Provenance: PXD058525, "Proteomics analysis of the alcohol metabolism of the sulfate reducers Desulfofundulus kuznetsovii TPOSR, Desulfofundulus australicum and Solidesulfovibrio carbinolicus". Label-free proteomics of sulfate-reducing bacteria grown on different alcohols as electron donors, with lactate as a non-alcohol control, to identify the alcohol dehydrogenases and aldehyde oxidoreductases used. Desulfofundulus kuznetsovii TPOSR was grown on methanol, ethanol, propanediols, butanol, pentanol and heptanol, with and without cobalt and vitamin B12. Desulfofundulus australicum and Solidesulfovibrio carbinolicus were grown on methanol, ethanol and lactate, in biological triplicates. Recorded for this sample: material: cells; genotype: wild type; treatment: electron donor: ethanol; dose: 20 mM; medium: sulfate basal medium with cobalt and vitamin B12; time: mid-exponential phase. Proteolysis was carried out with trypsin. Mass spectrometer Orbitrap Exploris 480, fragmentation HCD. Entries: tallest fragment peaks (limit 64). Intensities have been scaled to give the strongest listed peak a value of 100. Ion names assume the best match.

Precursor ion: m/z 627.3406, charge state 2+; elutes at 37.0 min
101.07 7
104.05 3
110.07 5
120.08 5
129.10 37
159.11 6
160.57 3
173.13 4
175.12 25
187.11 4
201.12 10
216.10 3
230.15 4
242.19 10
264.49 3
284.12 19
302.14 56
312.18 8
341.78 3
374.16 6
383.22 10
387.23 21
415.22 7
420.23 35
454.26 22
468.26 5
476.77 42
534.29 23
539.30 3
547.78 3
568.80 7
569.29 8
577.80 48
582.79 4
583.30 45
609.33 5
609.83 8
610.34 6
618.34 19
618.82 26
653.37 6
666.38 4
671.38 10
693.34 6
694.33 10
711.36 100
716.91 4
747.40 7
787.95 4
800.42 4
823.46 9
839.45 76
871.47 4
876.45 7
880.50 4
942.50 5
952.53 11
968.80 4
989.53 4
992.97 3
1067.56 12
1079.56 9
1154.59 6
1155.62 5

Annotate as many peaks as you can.
y6 711.36, y7 839.45, b3 302.14, y10^2+ 577.80, y5 583.30, y8^2+ 476.77, y7^2+ 420.23, p-17^2+ 618.82, y1 175.12, y9^2+ 534.29, y4 454.26, a4 387.23, p-18^2+ 618.34, b3-18 284.12, y9 1067.56, y8 952.53, y6-17 694.33, y3 383.22, int(IK) 242.19, b6 671.38, b10 1079.56, y2 312.18, y10-17^2+ 569.29, y10-18^2+ 568.80, immonium Q 101.07, b4 415.22, y6-18 693.34, a2 159.11, y10 1154.59, b6-18 653.37, b9 942.50, immonium H 110.07, y8-17^2+ 468.26, b2 187.11, b7 800.42

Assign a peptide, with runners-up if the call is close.
VSDIKQEAAHR (confident, 99%)